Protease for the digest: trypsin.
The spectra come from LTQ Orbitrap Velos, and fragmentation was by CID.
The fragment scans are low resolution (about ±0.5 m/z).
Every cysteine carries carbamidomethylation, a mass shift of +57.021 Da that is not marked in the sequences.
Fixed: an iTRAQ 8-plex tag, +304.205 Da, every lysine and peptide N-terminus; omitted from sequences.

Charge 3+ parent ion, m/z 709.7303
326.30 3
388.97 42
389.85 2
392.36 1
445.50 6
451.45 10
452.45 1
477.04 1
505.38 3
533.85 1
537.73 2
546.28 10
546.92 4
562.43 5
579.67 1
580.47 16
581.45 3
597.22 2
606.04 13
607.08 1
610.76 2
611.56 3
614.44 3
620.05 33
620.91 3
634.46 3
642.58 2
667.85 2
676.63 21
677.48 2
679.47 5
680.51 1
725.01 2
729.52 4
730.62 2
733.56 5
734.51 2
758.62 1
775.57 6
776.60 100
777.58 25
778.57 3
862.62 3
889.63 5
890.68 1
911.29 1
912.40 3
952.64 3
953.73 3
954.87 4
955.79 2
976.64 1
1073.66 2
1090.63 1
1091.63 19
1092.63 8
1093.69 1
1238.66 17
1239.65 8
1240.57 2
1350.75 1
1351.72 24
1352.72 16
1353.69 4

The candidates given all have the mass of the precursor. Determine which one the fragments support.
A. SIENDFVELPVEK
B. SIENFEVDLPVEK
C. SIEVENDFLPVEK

Answer: C

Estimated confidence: 0.99
Annotated peaks: 388.97 = y4++ | 445.50 = y5++ | 451.45 = y1 | 452.45 = y1 isotope | 505.38 = b2 | 546.28 = b7++ | 562.43 = y2-H2O | 580.47 = y2 | 581.45 = y2 isotope | 620.05 = b8++ | 634.46 = b3 | 676.63 = b9++ | 679.47 = y3 | 680.51 = y3 isotope | 725.01 = b10++ | 733.56 = b4 | 734.51 = b4 isotope | 776.60 = y4 | 777.58 = y4 isotope | 862.62 = b5 | 889.63 = y5 | 890.68 = y5 isotope | 976.64 = b6 | 1091.63 = b7 | 1092.63 = b7 isotope | 1238.66 = b8 | 1239.65 = b8 isotope | 1351.72 = b9 | 1352.72 = b9 isotope